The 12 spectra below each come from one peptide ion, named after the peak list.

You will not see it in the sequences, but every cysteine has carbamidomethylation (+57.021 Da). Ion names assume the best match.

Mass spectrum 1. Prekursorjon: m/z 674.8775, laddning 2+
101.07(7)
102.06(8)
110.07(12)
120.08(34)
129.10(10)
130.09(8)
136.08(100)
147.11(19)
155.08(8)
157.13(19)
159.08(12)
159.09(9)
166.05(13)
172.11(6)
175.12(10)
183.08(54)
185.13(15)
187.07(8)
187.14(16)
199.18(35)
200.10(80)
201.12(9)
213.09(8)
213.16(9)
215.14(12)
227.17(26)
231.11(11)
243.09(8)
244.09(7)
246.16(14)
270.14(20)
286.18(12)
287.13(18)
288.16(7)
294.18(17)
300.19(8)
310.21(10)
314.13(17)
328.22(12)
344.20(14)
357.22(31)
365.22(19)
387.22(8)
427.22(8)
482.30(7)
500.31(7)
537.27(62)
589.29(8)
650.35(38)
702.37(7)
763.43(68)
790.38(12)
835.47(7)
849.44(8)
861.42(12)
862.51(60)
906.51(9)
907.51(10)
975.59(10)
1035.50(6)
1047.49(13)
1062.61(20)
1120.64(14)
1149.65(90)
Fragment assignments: 147.11: y1, 294.18: y2, 365.22: y3, 537.27: y5, 650.35: y6, 763.43: y7, 862.51: y8, 975.59: y9, 1062.61: y10, 1149.65: y11, 200.10: b2, 287.13: b3, 129.10: y1-H2O, 130.09: y1-NH3, 183.08: b2-NH3, 172.11: a2, 159.08: int(DA-CO), 187.07: int(DA), 199.18: int(LI-CO), 201.12: int(SL), 213.16: int(LV), 227.17: int(LI), 244.09: int(GDA), 270.14: int(SSL-H2O), 288.16: int(SSL), 300.19: int(SLV), 387.22: int(SSLV), 101.07: Q immonium, 120.08: F immonium
Proposed sequence: AQSSLVLIGDAFK
Assignment confidence: 0.99
Elemental formula: C61H101N15O19; Calculated mass: 1347.7398 Da; Protein: Myomesin-2 isoform X1 (myom2b, A0AC58H3X5); Position in protein: 1058-1070; Protein's organism: Danio rerio

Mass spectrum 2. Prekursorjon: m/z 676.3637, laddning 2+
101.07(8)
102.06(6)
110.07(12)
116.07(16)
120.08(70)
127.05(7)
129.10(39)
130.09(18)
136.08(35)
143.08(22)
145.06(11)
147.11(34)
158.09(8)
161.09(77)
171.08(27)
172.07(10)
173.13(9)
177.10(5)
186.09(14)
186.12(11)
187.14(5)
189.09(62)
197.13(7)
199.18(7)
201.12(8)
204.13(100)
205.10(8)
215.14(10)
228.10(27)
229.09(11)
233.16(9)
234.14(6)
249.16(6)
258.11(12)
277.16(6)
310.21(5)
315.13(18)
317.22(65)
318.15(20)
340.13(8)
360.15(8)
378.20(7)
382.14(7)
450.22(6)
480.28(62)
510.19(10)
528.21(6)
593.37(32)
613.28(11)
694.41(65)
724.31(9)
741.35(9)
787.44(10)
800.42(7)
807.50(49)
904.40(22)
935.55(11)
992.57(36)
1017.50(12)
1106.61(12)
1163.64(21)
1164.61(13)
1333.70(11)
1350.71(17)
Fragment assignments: 147.11: y1, 204.13: y2, 317.22: y3, 480.28: y4, 593.37: y5, 694.41: y6, 807.50: y7, 935.55: y8, 992.57: y9, 1163.64: y11, 189.09: b2, 360.15: b4, 129.10: y1-H2O, 130.09: y1-NH3, 186.12: y2-H2O, 171.08: b2-H2O, 228.10: b3-H2O, 528.21: b6-NH3, 741.35: b8-H2O, 1017.50: b10-H2O, 161.09: a2, 127.05: int(SG-H2O), 145.06: int(SG), 158.09: int(GQ-CO), 172.07: int(GN), 186.09: int(GQ), 187.14: int(LT-CO), 197.13: int(LT-H2O), 215.14: int(LT), 229.09: int(GNG), 249.16: int(LY-CO), 277.16: int(LY), 378.20: int(TLY), 101.07: Q immonium, 136.08: Y immonium
Proposed sequence: TSGNGQLTLYLGK
Assignment confidence: 0.99
Elemental formula: C59H98N16O20; Calculated mass: 1350.7143 Da; Protein: Arrestin 3a, retinal (X-arrestin) isoform X1 (arr3a, A0AC58GJK7); Position in protein: 78-90; Protein's organism: Danio rerio

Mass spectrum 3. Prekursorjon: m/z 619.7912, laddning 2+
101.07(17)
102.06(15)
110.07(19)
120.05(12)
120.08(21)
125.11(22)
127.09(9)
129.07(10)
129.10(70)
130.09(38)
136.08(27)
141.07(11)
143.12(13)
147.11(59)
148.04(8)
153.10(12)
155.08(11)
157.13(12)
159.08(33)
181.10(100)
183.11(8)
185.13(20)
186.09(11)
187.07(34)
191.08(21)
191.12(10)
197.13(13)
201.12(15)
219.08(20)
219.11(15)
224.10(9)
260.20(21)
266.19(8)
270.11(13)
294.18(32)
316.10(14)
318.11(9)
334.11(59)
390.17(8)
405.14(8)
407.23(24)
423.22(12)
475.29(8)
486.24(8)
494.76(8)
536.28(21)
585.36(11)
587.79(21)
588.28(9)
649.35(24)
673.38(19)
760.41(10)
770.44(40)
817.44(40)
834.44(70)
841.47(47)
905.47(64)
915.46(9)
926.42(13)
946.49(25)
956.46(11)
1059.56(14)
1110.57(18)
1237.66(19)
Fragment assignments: 147.11: y1, 260.20: y2, 407.23: y3, 536.28: y4, 649.35: y5, 834.44: y7, 905.47: y8, 187.07: b2, 334.11: b3, 405.14: b4, 129.10: y1-H2O, 130.09: y1-NH3, 585.36: y5-CH4SO, 770.44: y7-CH4SO, 841.47: y8-CH4SO, 270.11: b3-CH4SO, 316.10: b3-H2O, 159.08: a2, 587.79: parent-CH4SO^2, 390.17: int(LEM(+15.99)), 101.07: Q immonium, 102.06: E immonium
Proposed sequence: DAM(+15.99)AGQLEM(+15.99)LK
Assignment confidence: 0.99
Elemental formula: C50H87N13O19S2; Calculated mass: 1237.5683 Da; Protein: Notochord granular surface (ngs, B3DI58); Position in protein: 198-208; Protein's organism: Danio rerio

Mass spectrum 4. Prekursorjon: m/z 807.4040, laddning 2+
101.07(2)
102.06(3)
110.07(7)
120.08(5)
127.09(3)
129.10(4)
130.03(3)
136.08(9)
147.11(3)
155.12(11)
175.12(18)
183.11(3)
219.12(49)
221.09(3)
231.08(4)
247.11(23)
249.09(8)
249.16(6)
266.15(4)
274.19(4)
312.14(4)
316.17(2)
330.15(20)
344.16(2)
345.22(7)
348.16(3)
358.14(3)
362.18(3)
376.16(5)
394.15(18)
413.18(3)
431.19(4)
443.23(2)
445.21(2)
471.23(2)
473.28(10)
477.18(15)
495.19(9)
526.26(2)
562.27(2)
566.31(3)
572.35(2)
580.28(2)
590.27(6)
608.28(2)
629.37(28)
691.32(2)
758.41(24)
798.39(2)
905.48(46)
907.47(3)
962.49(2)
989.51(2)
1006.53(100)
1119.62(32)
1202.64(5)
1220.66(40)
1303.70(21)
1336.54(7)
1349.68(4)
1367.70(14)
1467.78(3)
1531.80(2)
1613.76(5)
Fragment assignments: 175.12: y1, 274.19: y2, 345.22: y3, 473.28: y4, 572.35: y5, 629.37: y6, 758.41: y7, 905.48: y8, 1006.53: y9, 1119.62: y10, 1220.66: y11, 1367.70: y12, 247.11: b2, 394.15: b3, 495.19: b4, 608.28: b5, 989.51: y9-NH3, 1202.64: y11-H2O, 1303.70: y12-CH4SO, 1349.68: y12-H2O, 183.11: b2-CH4SO, 330.15: b3-CH4SO, 431.19: b4-CH4SO, 477.18: b4-H2O, 590.27: b5-H2O, 691.32: b6-H2O, 219.12: a2, 580.28: a5, 221.09: int(M(+15.99)T-CO), 231.08: int(M(+15.99)T-H2O), 249.09: int(M(+15.99)T), 344.16: int(M(+15.99)TL-H2O), 348.16: int(VM(+15.99)T), 362.18: int(M(+15.99)TL), 101.07: Q immonium, 102.06: E immonium, 120.08: F immonium
Proposed sequence: M(+15.99)VM(+15.99)TLTFEGVQAVR
Assignment confidence: 0.99
Elemental formula: C69H116N18O22S2; Calculated mass: 1612.7953 Da; Protein: Brain-type fatty acid-binding protein (fabp7a, Q9I8N9); Position in protein: 114-127; Protein's organism: Danio rerio

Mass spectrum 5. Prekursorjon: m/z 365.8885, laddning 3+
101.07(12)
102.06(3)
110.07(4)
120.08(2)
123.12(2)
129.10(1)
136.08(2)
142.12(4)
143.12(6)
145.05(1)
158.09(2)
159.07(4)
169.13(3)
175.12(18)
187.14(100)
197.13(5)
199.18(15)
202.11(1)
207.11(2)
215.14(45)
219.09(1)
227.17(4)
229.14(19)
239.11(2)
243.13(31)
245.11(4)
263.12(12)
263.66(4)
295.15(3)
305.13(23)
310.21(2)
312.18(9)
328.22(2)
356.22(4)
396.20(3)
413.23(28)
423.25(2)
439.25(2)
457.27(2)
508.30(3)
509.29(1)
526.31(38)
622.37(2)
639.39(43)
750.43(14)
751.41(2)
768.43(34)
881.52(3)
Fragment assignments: 175.12: y1, 312.18: y2, 413.23: y3, 207.11: y3^2, 526.31: y4, 263.66: y4^2, 639.39: y5, 768.43: y6, 881.52: y7, 215.14: b2, 328.22: b3, 457.27: b4, 158.09: y1-NH3, 295.15: y2-NH3, 396.20: y3-NH3, 508.30: y4-H2O, 509.29: y4-NH3, 622.37: y5-NH3, 750.43: y6-H2O, 751.41: y6-NH3, 197.13: b2-H2O, 310.21: b3-H2O, 439.25: b4-H2O, 187.14: a2, 199.18: int(LI-CO), 227.17: int(LI), 239.11: int(TH), 243.13: int(IE), 356.22: int(LIE), 102.06: E immonium, 110.07: H immonium
Proposed sequence: TLIEILTHR
Assignment confidence: 0.99
Elemental formula: C49H86N14O14; Calculated mass: 1094.6448 Da; Protein: Annexin (anxa3a, A0A8M1N272); Position in protein: 57-65; Protein's organism: Danio rerio

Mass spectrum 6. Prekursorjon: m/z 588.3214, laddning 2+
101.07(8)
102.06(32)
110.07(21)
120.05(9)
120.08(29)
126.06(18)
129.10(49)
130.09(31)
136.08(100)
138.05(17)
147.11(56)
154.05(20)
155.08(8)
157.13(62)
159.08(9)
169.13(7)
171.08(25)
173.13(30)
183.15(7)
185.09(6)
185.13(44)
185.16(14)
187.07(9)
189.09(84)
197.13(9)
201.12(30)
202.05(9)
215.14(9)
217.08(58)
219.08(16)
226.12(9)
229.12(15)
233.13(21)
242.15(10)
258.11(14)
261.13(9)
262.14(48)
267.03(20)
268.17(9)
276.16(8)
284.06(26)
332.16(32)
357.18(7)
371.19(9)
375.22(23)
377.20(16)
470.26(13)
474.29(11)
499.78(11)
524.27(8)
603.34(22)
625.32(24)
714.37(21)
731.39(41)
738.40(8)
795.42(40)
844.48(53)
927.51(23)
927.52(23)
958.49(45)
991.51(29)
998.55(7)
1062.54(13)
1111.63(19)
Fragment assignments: 147.11: y1, 262.14: y2, 375.22: y3, 474.29: y4, 603.34: y5, 731.39: y6, 844.48: y7, 991.51: y8, 1062.54: y9, 185.13: b2, 332.16: b3, 129.10: y1-H2O, 130.09: y1-NH3, 714.37: y6-NH3, 927.51: y8-CH4SO, 998.55: y9-CH4SO, 268.17: b3-CH4SO, 157.13: a2, 357.18: int(QEV), 371.19: int(LQE), 470.26: int(LQEV), 101.07: Q immonium, 102.06: E immonium
Proposed sequence: LAM(+15.99)LQEVIDK
Assignment confidence: 0.99
Elemental formula: C51H90N12O17S; Calculated mass: 1174.6268 Da; Protein: Nuclear autoantigenic sperm protein (nasp, F1QNE0); Position in protein: 462-471; Protein's organism: Danio rerio

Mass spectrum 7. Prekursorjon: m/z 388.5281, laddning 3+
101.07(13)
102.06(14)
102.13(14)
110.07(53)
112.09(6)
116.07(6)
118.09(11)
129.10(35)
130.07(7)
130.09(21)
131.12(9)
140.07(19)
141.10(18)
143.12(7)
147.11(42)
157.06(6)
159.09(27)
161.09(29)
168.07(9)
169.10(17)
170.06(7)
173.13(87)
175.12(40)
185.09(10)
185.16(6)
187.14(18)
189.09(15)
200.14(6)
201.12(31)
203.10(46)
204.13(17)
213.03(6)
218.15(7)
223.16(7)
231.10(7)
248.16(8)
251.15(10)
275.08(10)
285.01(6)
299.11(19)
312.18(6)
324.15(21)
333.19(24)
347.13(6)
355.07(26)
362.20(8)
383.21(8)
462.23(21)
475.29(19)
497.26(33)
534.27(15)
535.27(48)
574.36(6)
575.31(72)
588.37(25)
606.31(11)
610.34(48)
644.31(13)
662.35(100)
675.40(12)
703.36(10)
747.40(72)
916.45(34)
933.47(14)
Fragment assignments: 175.12: y1, 312.18: y2, 383.21: y3, 497.26: y4, 610.34: y5, 747.40: y6, 933.47: y7, 231.10: b2, 916.45: y7-NH3, 203.10: a2, 102.06: E immonium, 110.07: H immonium, 112.09: R-NH3 immonium, 159.09: W immonium
Proposed sequence: TEWHLNAHR
Assignment confidence: 0.99
Elemental formula: C51H74N18O14; Calculated mass: 1162.5632 Da; Protein: Collagen alpha-1(XII) chain (col12a1a, A0AB32TBL0); Position in protein: 1246-1254; Protein's organism: Danio rerio

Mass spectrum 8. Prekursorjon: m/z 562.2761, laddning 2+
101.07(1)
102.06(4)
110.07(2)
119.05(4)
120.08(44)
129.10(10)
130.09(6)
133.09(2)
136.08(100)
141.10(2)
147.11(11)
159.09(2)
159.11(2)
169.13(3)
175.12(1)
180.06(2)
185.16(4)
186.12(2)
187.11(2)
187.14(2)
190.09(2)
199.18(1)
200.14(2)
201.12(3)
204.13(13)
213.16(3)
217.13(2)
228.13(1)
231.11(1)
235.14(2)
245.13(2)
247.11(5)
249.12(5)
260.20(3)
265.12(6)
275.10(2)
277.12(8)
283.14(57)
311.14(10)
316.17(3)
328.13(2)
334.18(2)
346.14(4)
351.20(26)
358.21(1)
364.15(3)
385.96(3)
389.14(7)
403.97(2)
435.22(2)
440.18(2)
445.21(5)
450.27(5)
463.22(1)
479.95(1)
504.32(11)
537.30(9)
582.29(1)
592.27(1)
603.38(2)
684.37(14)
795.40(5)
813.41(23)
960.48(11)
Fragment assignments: 147.11: y1, 204.13: y2, 351.20: y3, 450.27: y4, 537.30: y5, 684.37: y6, 813.41: y7, 960.48: y8, 311.14: b2, 440.18: b3, 129.10: y1-H2O, 130.09: y1-NH3, 186.12: y2-H2O, 187.11: y2-NH3, 334.18: y3-NH3, 795.40: y7-H2O, 283.14: a2, 249.12: int(FE-CO), 277.12: int(FE), 346.14: int(EFS-H2O), 364.15: int(EFS), 102.06: E immonium, 120.08: F immonium, 136.08: Y immonium
Proposed sequence: YFEFSVFGK
Assignment confidence: 0.99
Elemental formula: C57H74N10O14; Calculated mass: 1122.5386 Da; Protein: Thrombospondin-4-B (thbs4b, Q8JGW0); Position in protein: 80-88; Protein's organism: Danio rerio

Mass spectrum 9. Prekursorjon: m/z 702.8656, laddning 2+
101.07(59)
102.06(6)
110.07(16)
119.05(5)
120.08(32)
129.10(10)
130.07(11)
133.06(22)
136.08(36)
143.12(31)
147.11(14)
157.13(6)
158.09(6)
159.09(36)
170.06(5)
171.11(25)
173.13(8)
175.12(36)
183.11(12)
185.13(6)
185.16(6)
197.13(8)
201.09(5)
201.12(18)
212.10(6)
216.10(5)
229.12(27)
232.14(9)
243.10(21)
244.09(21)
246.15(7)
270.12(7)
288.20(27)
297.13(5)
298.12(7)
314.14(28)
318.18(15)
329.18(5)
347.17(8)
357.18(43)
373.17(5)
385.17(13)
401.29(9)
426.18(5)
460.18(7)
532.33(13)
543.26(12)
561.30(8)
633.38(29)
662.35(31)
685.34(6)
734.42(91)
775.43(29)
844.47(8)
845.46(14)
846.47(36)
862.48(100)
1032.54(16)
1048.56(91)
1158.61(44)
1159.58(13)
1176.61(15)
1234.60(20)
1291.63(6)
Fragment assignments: 175.12: y1, 288.20: y2, 401.29: y3, 532.33: y4, 633.38: y5, 734.42: y6, 862.48: y7, 1048.56: y8, 1176.61: y9, 1291.63: y10, 229.12: b2, 357.18: b3, 543.26: b4, 158.09: y1-NH3, 844.47: y7-H2O, 845.46: y7-NH3, 1158.61: y9-H2O, 201.12: a2, 329.18: a3, 216.10: int(DQ-CO), 244.09: int(DQ), 101.07: Q immonium, 159.09: W immonium
Proposed sequence: LDQWQTTMLLR
Assignment confidence: 0.99
Elemental formula: C62H101N17O18S; Calculated mass: 1403.7231 Da

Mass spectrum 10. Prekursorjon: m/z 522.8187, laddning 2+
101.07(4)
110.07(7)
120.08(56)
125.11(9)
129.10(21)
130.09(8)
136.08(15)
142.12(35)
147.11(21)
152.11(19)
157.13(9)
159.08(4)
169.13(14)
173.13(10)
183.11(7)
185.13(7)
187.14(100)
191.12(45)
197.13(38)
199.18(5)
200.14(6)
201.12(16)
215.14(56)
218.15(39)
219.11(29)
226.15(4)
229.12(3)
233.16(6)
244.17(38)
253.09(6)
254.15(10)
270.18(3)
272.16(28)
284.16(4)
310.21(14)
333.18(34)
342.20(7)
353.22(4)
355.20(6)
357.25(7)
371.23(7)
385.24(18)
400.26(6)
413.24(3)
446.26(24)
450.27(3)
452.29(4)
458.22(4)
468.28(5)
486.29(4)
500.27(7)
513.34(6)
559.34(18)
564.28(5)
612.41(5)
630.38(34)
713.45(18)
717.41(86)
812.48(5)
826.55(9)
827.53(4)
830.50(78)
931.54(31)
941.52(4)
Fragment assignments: 147.11: y1, 218.15: y2, 333.18: y3, 446.26: y4, 559.34: y5, 630.38: y6, 717.41: y7, 830.50: y8, 931.54: y9, 215.14: b2, 486.29: b5, 129.10: y1-H2O, 130.09: y1-NH3, 200.14: y2-H2O, 201.12: y2-NH3, 812.48: y8-H2O, 197.13: b2-H2O, 310.21: b3-H2O, 468.28: b5-H2O, 187.14: a2, 157.13: int(AL-CO), 159.08: int(SA), 185.13: int(AL), 229.12: int(ID), 254.15: int(LSA-H2O), 272.16: int(LSA), 342.20: int(LID), 385.24: int(LSAL), 413.24: int(ALID)
Proposed sequence: LTLSALIDAK
Assignment confidence: 0.99
Elemental formula: C47H85N11O15; Calculated mass: 1043.6227 Da; Protein: Non-selective voltage-gated ion channel VDAC3 (vdac3, B0R197); Position in protein: 292-301; Protein's organism: Danio rerio

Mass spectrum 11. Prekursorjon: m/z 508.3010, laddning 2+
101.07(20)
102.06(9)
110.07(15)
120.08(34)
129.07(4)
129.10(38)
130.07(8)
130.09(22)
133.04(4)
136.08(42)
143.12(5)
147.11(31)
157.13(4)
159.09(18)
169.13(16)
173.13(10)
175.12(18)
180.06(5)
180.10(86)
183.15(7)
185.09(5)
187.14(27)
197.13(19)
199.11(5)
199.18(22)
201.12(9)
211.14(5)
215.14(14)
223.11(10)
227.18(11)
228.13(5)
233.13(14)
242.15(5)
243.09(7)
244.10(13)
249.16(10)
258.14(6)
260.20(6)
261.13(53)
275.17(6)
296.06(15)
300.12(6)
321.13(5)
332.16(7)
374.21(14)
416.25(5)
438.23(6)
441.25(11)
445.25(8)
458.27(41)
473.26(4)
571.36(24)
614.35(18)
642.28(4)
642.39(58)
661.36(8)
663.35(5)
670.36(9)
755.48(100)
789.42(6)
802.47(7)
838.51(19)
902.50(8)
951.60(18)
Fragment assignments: 175.12: y1, 458.27: y4, 571.36: y5, 642.39: y6, 755.48: y7, 902.50: y8, 261.13: b2, 374.21: b3, 445.25: b4, 441.25: y4-NH3, 838.51: y8-CH4SO, 197.13: b2-CH4SO, 233.13: a2, 332.16: int(M(+15.99)LA)
Proposed sequence: IM(+15.99)LALPSVR
Assignment confidence: 0.99
Elemental formula: C45H82N12O12S; Calculated mass: 1014.5896 Da; Protein: Protein phosphatase 1 regulatory subunit 7 (ppp1r7, Q32PL1); Position in protein: 328-336; Protein's organism: Danio rerio

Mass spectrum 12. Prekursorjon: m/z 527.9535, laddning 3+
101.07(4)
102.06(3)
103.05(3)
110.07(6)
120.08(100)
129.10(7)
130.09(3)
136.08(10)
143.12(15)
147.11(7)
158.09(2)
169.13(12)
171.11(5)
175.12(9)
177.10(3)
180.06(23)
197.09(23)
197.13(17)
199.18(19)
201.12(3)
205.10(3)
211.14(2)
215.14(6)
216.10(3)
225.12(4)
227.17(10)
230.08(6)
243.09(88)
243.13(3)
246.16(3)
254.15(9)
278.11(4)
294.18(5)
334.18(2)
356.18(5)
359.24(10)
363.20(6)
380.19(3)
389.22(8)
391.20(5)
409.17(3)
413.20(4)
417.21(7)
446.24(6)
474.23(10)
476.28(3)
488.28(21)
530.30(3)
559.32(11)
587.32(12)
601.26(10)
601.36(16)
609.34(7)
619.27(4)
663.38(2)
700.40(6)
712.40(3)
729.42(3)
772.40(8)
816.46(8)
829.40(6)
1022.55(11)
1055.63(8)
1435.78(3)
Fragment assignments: 147.11: y1, 294.18: y2, 609.34: y5, 772.40: y6, 1022.55: y8, 205.10: b2, 129.10: y1-H2O, 130.09: y1-NH3, 177.10: a2, 380.19: int(LEH), 102.06: E immonium, 110.07: H immonium, 120.08: F immonium, 136.08: Y immonium
Proposed sequence: FGILEHIYPAFFK
Assignment confidence: 0.99
Elemental formula: C81H112N16O17; Calculated mass: 1580.8391 Da; Protein: N-acetyltransferase family 8 member 3 (LOC100537649, A0A8M9PWM3); Position in protein: 27-39; Protein's organism: Danio rerio

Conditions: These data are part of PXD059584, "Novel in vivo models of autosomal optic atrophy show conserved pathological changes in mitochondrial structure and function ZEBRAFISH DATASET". Organism: Danio rerio. The digestion used trypsin. Mass spectrometer used: Q Exactive. Processing: isotope clusters collapsed and converted to charge 1; other peaks left as measured.